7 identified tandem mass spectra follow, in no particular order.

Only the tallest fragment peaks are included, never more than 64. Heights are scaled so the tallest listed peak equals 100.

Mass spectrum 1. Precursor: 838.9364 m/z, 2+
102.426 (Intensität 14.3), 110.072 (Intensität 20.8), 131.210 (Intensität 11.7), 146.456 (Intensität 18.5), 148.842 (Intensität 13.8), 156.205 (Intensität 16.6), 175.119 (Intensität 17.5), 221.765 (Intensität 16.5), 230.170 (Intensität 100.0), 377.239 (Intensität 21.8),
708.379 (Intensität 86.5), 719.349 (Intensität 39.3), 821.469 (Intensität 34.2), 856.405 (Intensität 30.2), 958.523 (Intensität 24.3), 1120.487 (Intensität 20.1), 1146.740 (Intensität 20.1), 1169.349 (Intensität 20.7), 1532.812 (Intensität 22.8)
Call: [TMT6plex]-FTTEIHPSC[Carbamidomethyl]VTR
Reliability: 90%
Precursor mass error: +1.6 ppm
Order not shown by the fragments: T2-E4, P7-T11
Peak annotations:
m/z 175.12: y1
m/z 719.35: y6
m/z 856.41: y7
m/z 377.24: b1
m/z 708.38: b4
m/z 821.47: b5
m/z 958.52: b6
m/z 110.07: imm(H)
m/z 230.17: intact tag

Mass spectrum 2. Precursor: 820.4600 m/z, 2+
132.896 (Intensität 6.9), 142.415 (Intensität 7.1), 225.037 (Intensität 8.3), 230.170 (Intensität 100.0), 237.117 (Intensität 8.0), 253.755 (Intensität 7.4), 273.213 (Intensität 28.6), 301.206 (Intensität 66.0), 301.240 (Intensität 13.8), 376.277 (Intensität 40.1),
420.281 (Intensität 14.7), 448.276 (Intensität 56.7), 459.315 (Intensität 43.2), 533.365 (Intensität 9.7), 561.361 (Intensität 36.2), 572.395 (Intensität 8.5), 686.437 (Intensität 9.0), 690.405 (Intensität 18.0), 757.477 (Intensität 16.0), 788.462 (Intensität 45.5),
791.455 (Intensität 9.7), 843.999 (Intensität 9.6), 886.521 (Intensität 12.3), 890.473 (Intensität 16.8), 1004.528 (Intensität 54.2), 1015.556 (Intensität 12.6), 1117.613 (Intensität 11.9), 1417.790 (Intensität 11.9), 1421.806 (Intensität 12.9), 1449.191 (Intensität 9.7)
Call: [TMT6plex]-AFLEEAQVM[Oxidation]K[TMT6plex]
Reliability: 99%
Precursor mass error: -0.1 ppm
Order not shown by the fragments: E5-V8
Peak annotations:
m/z 376.28: y1
m/z 301.21: b1
m/z 448.28: b2
m/z 561.36: b3
m/z 690.41: b4
m/z 1117.61: b8
m/z 459.32: y2-CH4SO
m/z 686.44: y4-CH4SO
m/z 757.48: y5-CH4SO
m/z 886.52: y6-CH4SO
m/z 273.21: a1
m/z 420.28: a2
m/z 533.37: a3
m/z 788.46: precursor-CH4SO^2+
m/z 230.17: intact tag

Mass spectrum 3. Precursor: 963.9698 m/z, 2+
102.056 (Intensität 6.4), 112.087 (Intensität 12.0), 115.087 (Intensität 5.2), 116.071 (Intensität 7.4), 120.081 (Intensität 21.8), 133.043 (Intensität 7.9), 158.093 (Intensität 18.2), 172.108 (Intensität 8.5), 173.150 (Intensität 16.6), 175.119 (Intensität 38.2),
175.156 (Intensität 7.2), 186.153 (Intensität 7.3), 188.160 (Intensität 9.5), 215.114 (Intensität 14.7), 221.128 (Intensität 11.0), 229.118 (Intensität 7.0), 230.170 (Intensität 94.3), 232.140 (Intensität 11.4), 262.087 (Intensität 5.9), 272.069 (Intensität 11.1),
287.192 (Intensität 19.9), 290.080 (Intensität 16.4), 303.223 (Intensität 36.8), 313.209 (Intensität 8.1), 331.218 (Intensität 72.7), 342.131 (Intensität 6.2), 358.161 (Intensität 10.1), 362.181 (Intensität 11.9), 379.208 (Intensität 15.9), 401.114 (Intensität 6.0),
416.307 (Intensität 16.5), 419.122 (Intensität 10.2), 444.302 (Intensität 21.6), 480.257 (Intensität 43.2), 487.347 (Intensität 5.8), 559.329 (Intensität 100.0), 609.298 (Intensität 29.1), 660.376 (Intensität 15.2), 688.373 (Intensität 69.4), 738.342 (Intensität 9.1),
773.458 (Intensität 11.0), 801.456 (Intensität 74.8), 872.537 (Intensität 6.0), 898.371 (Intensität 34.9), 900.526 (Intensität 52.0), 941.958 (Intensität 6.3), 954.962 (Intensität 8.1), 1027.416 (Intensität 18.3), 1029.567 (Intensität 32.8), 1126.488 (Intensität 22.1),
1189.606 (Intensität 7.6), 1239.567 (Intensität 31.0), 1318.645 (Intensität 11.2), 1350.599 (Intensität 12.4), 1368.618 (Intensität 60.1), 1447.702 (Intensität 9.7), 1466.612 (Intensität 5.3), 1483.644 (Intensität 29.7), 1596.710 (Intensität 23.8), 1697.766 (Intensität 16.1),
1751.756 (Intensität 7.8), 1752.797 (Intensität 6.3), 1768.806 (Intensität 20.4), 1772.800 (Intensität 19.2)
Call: [TMT6plex]-TIDELVEC[Carbamidomethyl]EETFGR
Reliability: 99%
Precursor mass error: +0.4 ppm
Order not shown by the fragments: none
Peak annotations:
m/z 175.12: y1
m/z 232.14: y2
m/z 379.21: y3
m/z 480.26: y4
m/z 609.30: y5
m/z 738.34: y6
m/z 898.37: y7
m/z 1027.42: y8
m/z 1126.49: y9
m/z 1239.57: y10
m/z 1368.62: y11
m/z 1483.64: y12
m/z 1596.71: y13
m/z 331.22: b1
m/z 444.30: b2
m/z 559.33: b3
m/z 688.37: b4
m/z 801.46: b5
m/z 900.53: b6
m/z 1029.57: b7
m/z 1189.61: b8
m/z 1318.65: b9
m/z 1447.70: b10
m/z 158.09: y1-NH3
m/z 215.11: y2-NH3
m/z 362.18: y3-NH3
m/z 1350.60: y11-H2O
m/z 1466.61: y12-NH3
m/z 303.22: a1
m/z 416.31: a2
m/z 660.38: a4
m/z 773.46: a5
m/z 954.96: precursor-H2O^2+
m/z 229.12: internal-ID
m/z 262.09: internal-EC[Carbamidomethyl]-CO
m/z 272.07: internal-EC[Carbamidomethyl]-H2O
m/z 290.08: internal-EC[Carbamidomethyl]
m/z 358.16: internal-IDE
m/z 401.11: internal-EC[Carbamidomethyl]E-H2O
m/z 419.12: internal-EC[Carbamidomethyl]E
m/z 102.06: imm(E)
m/z 112.09: imm(R-NH3)
m/z 120.08: imm(F)
m/z 133.04: imm(C(cam))
m/z 230.17: intact tag

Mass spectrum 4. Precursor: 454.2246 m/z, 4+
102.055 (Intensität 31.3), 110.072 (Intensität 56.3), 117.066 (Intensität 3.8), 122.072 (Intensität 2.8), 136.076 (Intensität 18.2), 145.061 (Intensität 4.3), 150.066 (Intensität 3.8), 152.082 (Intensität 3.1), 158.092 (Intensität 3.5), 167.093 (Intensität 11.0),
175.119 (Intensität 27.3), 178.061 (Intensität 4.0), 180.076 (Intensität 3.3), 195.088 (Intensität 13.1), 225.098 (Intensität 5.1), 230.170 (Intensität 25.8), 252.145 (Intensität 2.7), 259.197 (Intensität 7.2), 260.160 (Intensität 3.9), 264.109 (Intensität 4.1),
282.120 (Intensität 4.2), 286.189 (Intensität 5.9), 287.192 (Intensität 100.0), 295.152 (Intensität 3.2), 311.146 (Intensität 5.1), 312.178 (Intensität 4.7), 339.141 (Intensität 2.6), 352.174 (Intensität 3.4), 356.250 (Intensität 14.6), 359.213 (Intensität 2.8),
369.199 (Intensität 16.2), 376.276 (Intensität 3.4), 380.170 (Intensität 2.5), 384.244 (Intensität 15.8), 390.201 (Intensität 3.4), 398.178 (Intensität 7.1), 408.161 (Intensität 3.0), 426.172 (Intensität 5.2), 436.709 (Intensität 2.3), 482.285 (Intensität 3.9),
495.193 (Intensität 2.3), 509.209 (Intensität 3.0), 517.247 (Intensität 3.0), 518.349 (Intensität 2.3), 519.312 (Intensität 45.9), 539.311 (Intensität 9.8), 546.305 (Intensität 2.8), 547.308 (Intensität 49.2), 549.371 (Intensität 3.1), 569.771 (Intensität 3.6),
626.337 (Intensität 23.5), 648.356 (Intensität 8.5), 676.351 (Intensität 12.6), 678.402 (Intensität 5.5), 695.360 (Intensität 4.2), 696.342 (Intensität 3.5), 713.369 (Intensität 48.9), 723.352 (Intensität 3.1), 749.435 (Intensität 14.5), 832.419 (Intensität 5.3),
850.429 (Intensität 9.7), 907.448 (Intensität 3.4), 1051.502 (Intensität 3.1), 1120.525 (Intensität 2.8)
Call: [TMT6plex]-GPYESGSGHSSGLGHR
Reliability: 99%
Precursor mass error: -0.7 ppm
Order not shown by the fragments: G6-G8, S11-G12
Peak annotations:
m/z 175.12: y1
m/z 312.18: y2
m/z 369.20: y3
m/z 482.29: y4
m/z 626.34: y6
m/z 713.37: y7
m/z 850.43: y8
m/z 1051.50: y11
m/z 569.77: y12^2+
m/z 287.19: b1
m/z 384.24: b2
m/z 547.31: b3
m/z 676.35: b4
m/z 723.35: b13^2+
m/z 158.09: y1-NH3
m/z 295.15: y2-NH3
m/z 352.17: y3-NH3
m/z 695.36: y7-H2O
m/z 696.34: y7-NH3
m/z 832.42: y8-H2O
m/z 517.25: y11-H2O^2+
m/z 1120.53: y12-H2O
m/z 259.20: a1
m/z 356.25: a2
m/z 519.31: a3
m/z 648.36: a4
m/z 907.45: precursor^2+
m/z 117.07: internal-SG-CO
m/z 145.06: internal-SG
m/z 167.09: internal-GH-CO
m/z 195.09: internal-GH
m/z 225.10: internal-HS
m/z 264.11: internal-SGH-H2O
m/z 282.12: internal-SGH
m/z 339.14: internal-GSGH
m/z 102.06: imm(E)
m/z 110.07: imm(H)
m/z 136.08: imm(Y)
m/z 230.17: intact tag

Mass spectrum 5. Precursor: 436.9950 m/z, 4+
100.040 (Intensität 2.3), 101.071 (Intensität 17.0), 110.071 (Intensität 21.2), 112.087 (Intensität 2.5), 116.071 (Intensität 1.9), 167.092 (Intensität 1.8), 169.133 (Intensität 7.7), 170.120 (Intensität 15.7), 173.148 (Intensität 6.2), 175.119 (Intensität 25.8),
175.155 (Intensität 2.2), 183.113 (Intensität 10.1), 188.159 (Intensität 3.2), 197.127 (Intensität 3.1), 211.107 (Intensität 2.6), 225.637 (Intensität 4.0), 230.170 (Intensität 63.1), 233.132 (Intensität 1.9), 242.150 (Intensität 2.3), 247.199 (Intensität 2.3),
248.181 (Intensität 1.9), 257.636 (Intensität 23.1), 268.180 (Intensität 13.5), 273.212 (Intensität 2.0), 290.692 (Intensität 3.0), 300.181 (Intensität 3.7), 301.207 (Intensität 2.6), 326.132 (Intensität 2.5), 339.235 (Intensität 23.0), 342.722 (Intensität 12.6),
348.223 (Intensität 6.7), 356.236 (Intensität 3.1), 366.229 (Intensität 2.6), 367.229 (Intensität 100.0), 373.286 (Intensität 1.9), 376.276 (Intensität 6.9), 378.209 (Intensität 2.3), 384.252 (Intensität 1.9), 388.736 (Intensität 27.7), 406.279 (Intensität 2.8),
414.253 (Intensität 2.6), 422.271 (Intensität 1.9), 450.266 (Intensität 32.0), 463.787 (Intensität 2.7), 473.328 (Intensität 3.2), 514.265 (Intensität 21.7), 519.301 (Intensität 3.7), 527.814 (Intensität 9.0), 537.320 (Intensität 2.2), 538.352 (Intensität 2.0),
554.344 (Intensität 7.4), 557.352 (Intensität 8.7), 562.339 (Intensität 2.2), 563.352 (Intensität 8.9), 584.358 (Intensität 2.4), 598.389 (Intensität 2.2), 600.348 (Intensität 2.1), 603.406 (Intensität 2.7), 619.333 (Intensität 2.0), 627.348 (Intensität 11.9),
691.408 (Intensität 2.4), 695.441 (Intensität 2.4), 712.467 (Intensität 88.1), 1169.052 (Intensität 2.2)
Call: [TMT6plex]-HM[Oxidation]LQVDPM[Oxidation]K[TMT6plex]R
Reliability: 95%
Precursor mass error: -1.2 ppm
Order not shown by the fragments: V5-D6, P7-K9
Peak annotations:
m/z 175.12: y1
m/z 388.74: y4^2+
m/z 367.23: b1
m/z 514.27: b2
m/z 257.64: b2^2+
m/z 627.35: b3
m/z 378.21: b4^2+
m/z 712.47: y4-CH4SO
m/z 450.27: b2-CH4SO
m/z 563.35: b3-CH4SO
m/z 691.41: b4-CH4SO
m/z 339.24: a1
m/z 101.07: imm(Q)
m/z 110.07: imm(H)
m/z 112.09: imm(R-NH3)
m/z 230.17: intact tag

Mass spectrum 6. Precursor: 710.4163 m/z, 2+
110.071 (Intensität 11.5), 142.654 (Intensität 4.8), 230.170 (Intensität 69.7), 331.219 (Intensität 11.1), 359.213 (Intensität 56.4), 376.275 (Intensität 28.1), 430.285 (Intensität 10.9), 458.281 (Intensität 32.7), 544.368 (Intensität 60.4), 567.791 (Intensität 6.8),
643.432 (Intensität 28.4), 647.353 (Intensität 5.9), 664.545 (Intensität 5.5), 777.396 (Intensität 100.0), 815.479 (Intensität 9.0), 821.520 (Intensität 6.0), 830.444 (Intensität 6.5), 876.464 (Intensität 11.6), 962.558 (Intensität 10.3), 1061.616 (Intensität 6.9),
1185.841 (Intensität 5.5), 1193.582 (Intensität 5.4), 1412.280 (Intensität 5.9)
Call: [TMT6plex]-EVFGDVPAK[TMT6plex]
Reliability: 99%
Precursor mass error: +0.4 ppm
Order not shown by the fragments: G4-D5, P7-A8
Peak annotations:
m/z 376.28: y1
m/z 544.37: y3
m/z 643.43: y4
m/z 815.48: y6
m/z 962.56: y7
m/z 1061.62: y8
m/z 359.21: b1
m/z 458.28: b2
m/z 777.40: b5
m/z 876.46: b6
m/z 331.22: a1
m/z 430.29: a2
m/z 230.17: intact tag

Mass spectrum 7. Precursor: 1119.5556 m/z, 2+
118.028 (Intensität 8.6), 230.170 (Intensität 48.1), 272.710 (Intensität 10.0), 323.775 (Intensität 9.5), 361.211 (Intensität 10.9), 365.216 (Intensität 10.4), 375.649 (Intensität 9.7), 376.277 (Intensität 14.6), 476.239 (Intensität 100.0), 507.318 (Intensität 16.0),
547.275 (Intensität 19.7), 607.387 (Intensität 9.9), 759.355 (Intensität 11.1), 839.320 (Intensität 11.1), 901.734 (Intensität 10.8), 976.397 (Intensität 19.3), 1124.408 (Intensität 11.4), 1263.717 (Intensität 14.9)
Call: [TMT6plex]-MDAPDGC[Carbamidomethyl]PPAVYEVMK[TMT6plex]
Reliability: 90%
Precursor mass error: +1.3 ppm
Order not shown by the fragments: P4-D5, G6-V14
Peak annotations:
m/z 376.28: y1
m/z 507.32: y2
m/z 361.21: b1
m/z 476.24: b2
m/z 547.28: b3
m/z 759.36: b5
m/z 365.22: internal-PPAV
m/z 230.17: intact tag

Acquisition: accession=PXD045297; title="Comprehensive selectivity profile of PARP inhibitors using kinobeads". Organism of origin: Homo sapiens. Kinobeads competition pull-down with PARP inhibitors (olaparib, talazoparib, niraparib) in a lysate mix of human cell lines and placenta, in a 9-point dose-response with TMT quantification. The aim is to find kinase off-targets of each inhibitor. Lysate mix (HEK293, K-562, placenta, HepG2) incubated with kinobeads and inhibitor dose series (30 uM start, 5-fold dilution); TMT labelled, no offline fractionation, Orbitrap LC-MS/MS. Protease used: trypsin.